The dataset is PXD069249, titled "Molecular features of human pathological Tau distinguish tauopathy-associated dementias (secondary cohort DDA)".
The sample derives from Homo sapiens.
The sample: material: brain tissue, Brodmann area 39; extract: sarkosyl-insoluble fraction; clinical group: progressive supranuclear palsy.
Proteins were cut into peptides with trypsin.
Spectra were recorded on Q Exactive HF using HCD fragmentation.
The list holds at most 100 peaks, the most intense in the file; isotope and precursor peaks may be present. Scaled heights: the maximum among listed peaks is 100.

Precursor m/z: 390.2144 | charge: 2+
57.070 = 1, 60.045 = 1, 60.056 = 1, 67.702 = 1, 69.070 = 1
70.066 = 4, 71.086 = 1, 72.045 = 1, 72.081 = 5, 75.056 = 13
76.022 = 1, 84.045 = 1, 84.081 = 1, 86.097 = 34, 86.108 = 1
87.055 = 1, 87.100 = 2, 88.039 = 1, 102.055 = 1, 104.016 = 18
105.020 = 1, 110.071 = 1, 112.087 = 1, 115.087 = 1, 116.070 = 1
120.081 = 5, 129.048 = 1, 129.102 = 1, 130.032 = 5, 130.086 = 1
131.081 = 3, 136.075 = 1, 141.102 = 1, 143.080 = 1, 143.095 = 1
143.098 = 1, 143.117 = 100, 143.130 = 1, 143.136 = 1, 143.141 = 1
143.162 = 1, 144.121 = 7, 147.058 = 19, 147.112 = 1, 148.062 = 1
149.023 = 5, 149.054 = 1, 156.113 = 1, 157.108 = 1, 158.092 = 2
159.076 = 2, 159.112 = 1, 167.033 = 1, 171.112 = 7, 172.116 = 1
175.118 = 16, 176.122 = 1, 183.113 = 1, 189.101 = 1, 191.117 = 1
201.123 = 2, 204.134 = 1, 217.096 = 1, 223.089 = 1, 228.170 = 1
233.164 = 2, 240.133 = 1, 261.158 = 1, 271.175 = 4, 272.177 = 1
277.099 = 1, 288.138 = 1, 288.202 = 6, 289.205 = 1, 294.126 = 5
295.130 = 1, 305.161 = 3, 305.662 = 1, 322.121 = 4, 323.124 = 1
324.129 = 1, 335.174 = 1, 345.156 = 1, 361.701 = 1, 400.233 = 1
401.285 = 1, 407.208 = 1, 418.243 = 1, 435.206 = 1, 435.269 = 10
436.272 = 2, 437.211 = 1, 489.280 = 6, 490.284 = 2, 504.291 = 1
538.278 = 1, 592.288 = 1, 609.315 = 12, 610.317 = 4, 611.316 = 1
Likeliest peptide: IGACFLR (prob. 0.90)
Modified residues: none
Elemental formula: C35H58N10O8S
Theoretical neutral mass: 778.4160 Da
Precursor error: -2.2 ppm
Intensity explained: 63%
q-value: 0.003
Protein match: Rho guanine nucleotide exchange factor 40 (ARHGEF40, Q8TER5)
Measured neutral mass: 778.414 Da
Order not shown by the fragments: I1-G2
Fragment annotation:
imm L/I	86.10
imm L/I M+1	87.10
imm R-NH3	112.09
imm F	120.08
a(2)	143.12
y(1)-H2O	157.11
y(1)-NH3	158.09
b(2)	171.11
b(2) M+1	172.12
y(1)	175.12
y(1) M+1	176.12
int FL-CO	233.16
int FL	261.16
y(2)-NH3	271.18
y(2)-NH3 M+1	272.18
y(2)	288.20
y(2) M+1	289.21
y(5)++	305.16
y(5)++ M+1	305.66
int ACF	322.12
int ACF M+1	323.12
b(4)	345.16
y(3)-NH3	418.24
int ACFL	435.21
y(3)	435.27
y(3) M+1	436.27
y(4)	538.28
y(5)-NH3	592.29
y(5)	609.32
y(5) M+1	610.32
y(5) M+2	611.32